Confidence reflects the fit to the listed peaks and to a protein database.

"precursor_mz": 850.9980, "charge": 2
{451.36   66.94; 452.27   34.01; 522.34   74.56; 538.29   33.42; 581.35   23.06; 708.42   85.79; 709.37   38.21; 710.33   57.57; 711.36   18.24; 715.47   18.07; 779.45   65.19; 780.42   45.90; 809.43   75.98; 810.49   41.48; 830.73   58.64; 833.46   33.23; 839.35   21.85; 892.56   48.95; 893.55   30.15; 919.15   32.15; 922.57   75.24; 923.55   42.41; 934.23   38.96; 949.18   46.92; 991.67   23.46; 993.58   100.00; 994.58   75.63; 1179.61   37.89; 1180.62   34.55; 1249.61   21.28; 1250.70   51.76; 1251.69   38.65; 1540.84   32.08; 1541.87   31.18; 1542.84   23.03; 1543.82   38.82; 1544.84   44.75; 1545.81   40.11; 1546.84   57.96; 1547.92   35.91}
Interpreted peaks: y1 +K(tmtpro) 451.36; y2 +A 522.34; y3 +W 708.42; y4 +A 779.45; y5 +L 892.56; y6 +V 991.67; y8 +EE 1249.61; b2 +(tmtpro)-FE 581.35; b3 +E 710.33; b4 +V 809.43; b5 +L 922.57; b6 +A 993.58; b7 +W 1179.61; b8 +A 1250.70; y3 isotope 709.37; b3 isotope 711.36; b4 isotope 810.49; y5 isotope 893.55; b5 isotope 923.55; b6 isotope 994.58; b7 isotope 1180.62; b8 isotope 1251.69
Candidate sequences:
  (tmtpro)-FEEVLAWAK(tmtpro) (confidence 0.99)
Explained intensity: 63%; Source protein: Dystonin (DST, Q03001); Residues: 7012-7020

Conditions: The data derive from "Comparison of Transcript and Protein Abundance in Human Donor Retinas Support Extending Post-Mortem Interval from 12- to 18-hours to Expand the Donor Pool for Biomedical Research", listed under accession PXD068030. Organism of origin: Homo sapiens. Sample details: material: retina (macular punch inferior to fovea); mixed in multiplex: post-mortem interval 12 h and 18 h, 7 donors; fraction: high pH fraction 32% acetonitrile. Proteins were subjected to digestion with trypsin. Acquisition details: instrument Orbitrap Eclipse, fragmentation CID. Fragment masses are of low resolution, good to about 0.5 m/z.